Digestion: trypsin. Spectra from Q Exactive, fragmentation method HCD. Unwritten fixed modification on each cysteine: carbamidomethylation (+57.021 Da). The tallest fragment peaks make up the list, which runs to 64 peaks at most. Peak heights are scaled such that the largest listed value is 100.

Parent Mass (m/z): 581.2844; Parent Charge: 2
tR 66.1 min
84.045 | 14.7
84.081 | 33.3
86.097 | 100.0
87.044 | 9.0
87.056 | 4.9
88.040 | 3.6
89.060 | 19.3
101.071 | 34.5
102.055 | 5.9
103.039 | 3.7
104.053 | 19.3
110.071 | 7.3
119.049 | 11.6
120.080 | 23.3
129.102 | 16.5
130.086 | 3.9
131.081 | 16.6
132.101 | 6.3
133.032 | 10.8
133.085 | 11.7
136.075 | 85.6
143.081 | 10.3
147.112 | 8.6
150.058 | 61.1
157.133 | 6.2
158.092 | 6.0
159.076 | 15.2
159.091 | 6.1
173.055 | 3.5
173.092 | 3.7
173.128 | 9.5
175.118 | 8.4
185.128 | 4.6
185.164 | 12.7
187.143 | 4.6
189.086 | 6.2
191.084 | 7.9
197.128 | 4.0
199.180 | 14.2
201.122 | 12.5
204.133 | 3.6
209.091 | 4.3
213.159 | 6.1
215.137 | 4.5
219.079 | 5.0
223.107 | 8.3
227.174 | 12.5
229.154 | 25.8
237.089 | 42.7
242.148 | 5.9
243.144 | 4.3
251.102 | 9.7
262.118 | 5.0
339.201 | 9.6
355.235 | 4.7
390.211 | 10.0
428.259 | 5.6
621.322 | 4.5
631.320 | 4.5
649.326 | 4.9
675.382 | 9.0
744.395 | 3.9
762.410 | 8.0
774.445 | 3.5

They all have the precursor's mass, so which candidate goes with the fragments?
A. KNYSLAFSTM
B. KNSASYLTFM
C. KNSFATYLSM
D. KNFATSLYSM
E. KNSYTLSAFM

D fits best. The b and y ion matches total 3 for A, 2 for B, 4 for C, 6 for D and 2 for E.

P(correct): 99%
Interpreted peaks:
y1: 150.058
y2: 237.089
b2: 243.144
b3: 390.211
b6: 649.326
b7: 762.410
y2-H2O: 219.079
b6-H2O: 631.320
b7-H2O: 744.395
AT internal: 173.092
SL-CO internal: 173.128
TS internal: 189.086
SL internal: 201.122
YS-CO internal: 223.107
YS internal: 251.102
NF internal: 262.118
imm. K-NH3: 84.081
imm. L/I: 86.097
imm. N: 87.056
imm. M: 104.053
imm. F: 120.080
imm. Y: 136.075